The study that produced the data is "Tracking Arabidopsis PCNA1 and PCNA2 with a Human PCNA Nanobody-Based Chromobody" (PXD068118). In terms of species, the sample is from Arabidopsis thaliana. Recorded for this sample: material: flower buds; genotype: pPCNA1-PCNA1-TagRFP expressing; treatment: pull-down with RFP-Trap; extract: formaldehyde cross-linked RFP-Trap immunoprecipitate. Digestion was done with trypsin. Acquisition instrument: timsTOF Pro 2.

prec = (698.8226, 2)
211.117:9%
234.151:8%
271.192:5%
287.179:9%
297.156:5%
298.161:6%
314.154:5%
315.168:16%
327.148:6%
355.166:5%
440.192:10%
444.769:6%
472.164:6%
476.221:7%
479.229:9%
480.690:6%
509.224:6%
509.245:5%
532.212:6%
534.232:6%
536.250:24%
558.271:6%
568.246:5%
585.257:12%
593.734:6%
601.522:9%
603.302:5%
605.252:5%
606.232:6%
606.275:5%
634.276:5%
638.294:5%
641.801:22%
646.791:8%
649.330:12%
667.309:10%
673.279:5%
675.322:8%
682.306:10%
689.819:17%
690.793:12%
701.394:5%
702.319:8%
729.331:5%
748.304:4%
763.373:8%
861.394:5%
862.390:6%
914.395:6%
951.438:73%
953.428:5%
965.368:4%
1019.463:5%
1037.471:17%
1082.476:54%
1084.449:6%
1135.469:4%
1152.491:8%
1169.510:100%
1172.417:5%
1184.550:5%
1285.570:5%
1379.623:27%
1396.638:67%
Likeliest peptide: NLSMGMNLGNMSK (prob. 0.99)
Modifications: none
Theoretical neutral mass: 1395.6309 Da
Bonds covered: 8 of 12
Order not shown by the fragments: G5-M6, N10-K13
Fragment ions: 1169.510 y11; 951.438 y9; 1396.638 p; 1082.476 y10; 536.250 y5; 641.801 y12++; 689.819 p-H2O++; 315.168 b3; 585.257 y11++; 649.330 y6; 479.229 y4; 763.373 y7; 1152.491 y11-NH3; 476.221 y9++; 297.156 b3-H2O; 634.276 b6; 606.275 a6; 861.394 b8; 748.304 b7